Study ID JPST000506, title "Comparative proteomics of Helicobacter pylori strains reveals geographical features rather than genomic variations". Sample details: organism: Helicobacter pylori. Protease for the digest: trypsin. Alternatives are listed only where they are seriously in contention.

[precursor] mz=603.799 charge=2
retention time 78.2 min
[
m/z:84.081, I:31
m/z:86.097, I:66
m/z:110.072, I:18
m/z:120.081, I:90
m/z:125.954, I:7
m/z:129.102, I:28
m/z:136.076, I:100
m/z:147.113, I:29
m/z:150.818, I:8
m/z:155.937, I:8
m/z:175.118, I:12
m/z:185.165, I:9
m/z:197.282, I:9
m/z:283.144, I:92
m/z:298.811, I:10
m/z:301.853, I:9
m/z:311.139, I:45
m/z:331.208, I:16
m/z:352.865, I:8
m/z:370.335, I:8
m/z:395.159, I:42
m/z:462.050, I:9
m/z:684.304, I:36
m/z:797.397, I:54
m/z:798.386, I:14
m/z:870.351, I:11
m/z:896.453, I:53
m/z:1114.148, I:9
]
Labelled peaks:
175.12 → y1
684.30 → y5
896.45 → y7
311.14 → b2
283.14 → a2
86.10 → imm L/I
110.07 → imm H
120.08 → imm F
136.08 → imm Y
Call: FYVINEHER
Estimated probability: 95%
Calculated mass: 1205.5829 Da | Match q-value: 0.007 | Source protein: DEAD-box ATP-dependent RNA helicase RhpA (rhpA, O25029) | Location: 236-244 | Taxon: Helicobacter pylori | Order not fixed by the main ion series: F1-Y2, V3-I4, N5-E8